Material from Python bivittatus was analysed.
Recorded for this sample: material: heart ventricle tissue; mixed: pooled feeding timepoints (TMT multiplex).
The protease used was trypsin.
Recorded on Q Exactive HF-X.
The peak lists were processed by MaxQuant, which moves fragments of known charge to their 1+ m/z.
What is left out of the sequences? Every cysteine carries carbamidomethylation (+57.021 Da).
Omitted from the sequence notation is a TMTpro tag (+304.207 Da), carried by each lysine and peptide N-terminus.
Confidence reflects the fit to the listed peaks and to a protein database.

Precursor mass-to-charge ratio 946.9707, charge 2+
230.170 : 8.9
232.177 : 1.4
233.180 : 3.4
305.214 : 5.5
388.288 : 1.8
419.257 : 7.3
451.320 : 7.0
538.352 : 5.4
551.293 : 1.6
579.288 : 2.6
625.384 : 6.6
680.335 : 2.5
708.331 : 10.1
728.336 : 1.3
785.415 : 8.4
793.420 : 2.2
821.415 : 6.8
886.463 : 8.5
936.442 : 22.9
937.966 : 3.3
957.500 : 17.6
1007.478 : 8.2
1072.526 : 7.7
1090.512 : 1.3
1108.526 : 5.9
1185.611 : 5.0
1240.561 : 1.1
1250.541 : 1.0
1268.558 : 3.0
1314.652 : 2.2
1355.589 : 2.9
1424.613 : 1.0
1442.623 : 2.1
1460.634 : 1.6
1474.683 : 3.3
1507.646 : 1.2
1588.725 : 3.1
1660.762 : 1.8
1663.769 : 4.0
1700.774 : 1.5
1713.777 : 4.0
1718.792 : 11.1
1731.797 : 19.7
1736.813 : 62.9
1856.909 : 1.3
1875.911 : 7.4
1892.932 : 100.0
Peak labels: y1 +K (451.320), y2 +S (538.352), y3 +S (625.384), y4 +C (785.415), y5 +T (886.463), y6 +A (957.500), y7 +D (1072.526), y8 +L (1185.611), y9 +E (1314.652), y10 +C (1474.683), b1 +N (419.257), b2 +C (579.288), b3 +E (708.331), b4 +L (821.415), b5 +D (936.442), b6 +A (1007.478), b7 +T (1108.526), b8 +C (1268.558), b9 +S (1355.589), b10 +S (1442.623), b7-18 (1090.512), b8-18 (1250.541), b10-18 (1424.613), a2 (551.293), a3 (680.335), a4 (793.420), a8 (1240.561), precursor-18^2 (937.966), precursor (1892.932), whole tag (305.214)
Suggested sequence: NCELDATCSSK (prob. 99%)
Mass error: +0.2 ppm; Share of listed intensity explained: 66%; Bond coverage: 10 of 10; From protein: Coagulation factor IX (LOC103058462, A0A9F2QY53); Protein positions: 120-130; Organism: Python bivittatus; Precursor neutral mass: 1891.927 Da; Residues the ladder does not order: none